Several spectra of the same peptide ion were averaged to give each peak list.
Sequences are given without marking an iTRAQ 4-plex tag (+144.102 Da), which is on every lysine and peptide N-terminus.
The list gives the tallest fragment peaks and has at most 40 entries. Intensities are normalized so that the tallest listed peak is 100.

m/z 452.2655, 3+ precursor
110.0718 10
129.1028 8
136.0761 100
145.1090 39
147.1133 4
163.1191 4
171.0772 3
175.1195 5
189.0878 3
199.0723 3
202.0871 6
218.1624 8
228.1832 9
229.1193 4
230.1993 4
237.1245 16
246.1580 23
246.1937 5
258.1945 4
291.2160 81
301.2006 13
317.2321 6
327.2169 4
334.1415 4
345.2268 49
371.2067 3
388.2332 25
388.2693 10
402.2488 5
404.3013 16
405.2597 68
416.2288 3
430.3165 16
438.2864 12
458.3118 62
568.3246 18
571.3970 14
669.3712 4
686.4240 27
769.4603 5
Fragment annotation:
136.0761,Imm-Y
145.1090,tag ion
218.1624,a1
229.1193,internal-LD
246.1580,b1
291.2160,y1
317.2321,a2
327.2169,b2-H2O
345.2268,b2
388.2332,y2-NH3
405.2597,y2
430.3165,a3
458.3118,b3
568.3246,y3
571.3970,b4
669.3712,y4
686.4240,b5
769.4603,b6-H2O
First choice: TVLLDTYNK
Chance of being right: 99%
Modifications: only the fixed ones | Elemental formula: C56[13C]6H103N13[15N]2O18 | Monoisotopic mass: 1353.7748 Da | Bonds covered: 8 of 8 | Residues whose order the peaks leave open: none

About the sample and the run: The biological material was derived from Plasmodium falciparum. Method used for fragmentation: HCD.